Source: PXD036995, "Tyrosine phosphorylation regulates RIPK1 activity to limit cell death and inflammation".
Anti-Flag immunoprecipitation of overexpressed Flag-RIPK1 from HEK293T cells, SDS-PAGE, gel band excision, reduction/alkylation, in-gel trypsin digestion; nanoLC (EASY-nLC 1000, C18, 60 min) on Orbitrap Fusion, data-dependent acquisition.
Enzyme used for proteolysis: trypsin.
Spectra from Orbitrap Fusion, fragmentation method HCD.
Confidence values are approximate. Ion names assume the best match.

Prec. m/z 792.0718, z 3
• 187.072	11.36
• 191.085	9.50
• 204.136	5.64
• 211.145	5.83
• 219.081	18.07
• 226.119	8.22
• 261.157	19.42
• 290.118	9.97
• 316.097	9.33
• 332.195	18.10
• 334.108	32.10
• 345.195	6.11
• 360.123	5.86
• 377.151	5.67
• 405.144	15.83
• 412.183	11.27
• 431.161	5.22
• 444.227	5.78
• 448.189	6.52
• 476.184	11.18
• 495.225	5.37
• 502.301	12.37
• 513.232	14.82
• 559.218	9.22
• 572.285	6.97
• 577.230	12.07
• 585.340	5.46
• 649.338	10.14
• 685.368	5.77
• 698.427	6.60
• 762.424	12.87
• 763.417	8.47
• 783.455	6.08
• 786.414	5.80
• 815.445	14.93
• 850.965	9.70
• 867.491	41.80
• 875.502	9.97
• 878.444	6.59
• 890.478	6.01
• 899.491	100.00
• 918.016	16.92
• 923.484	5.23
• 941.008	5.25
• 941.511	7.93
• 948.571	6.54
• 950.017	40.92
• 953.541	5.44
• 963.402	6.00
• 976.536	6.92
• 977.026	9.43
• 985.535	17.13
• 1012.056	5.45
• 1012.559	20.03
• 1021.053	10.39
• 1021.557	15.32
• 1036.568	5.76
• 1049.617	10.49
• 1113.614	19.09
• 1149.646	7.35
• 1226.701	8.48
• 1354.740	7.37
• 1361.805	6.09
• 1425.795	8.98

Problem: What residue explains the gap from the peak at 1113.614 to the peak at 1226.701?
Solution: A residue mass of 113.084, that of leucine or isoleucine (L/I), matches the observed gap of 113.087.

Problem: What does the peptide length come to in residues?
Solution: 24 amino acid residues.

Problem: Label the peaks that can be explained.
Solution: y2 at 204.136 | y3 at 261.157 | y4 at 332.195 | y6 at 502.301 | y7 at 649.338 | y8 at 762.424 | y9 at 875.502 | y10 at 1012.559 | y11 at 1113.614 | y12 at 1226.701 | y14 at 1425.795 | y16²⁺ at 815.445 | y17²⁺ at 850.965 | y18²⁺ at 899.491 | y19²⁺ at 950.017 | y20²⁺ at 985.535 | y21²⁺ at 1021.053 | b2 at 187.072 | b3 at 334.108 | b4 at 405.144 | b5 at 476.184 | b6 at 577.230 | y7-CH4SO at 585.340 | y8-CH4SO at 698.427 | y10-CH4SO at 948.571 | y11-CH4SO at 1049.617 | y14-CH4SO at 1361.805 | y18-CH4SO²⁺ at 867.491 | y18-H2O²⁺ at 890.478 | y19-CH4SO²⁺ at 918.016 | y19-H2O²⁺ at 941.008 | y19-NH3²⁺ at 941.511 | y20-CH4SO²⁺ at 953.541 | y20-H2O²⁺ at 976.536 | y20-NH3²⁺ at 977.026 | y21-H2O²⁺ at 1012.056 | b3-H2O at 316.097 | b5-CH4SO at 412.183 | b6-CH4SO at 513.232 | b6-H2O at 559.218 | a4 at 377.151 | a5 at 448.189 | internal M[Oxidation]A-CO at 191.085 | internal M[Oxidation]A at 219.081 | internal PAG at 226.119 | internal M[Oxidation]AA at 290.118 | internal PAGFA at 444.227 | internal PAGFAQ at 572.285 | y21²⁺ iso1 at 1021.557

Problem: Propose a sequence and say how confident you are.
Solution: GEM[Oxidation]AATPAGFAQLTHLLM[Oxidation]GLAGGK
How sure: confident

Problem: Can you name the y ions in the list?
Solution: y2, y3, y4, y6, y7, y8, y9, y10, y11, y12, y14, y16, y17, y18, y19, y20 and y21.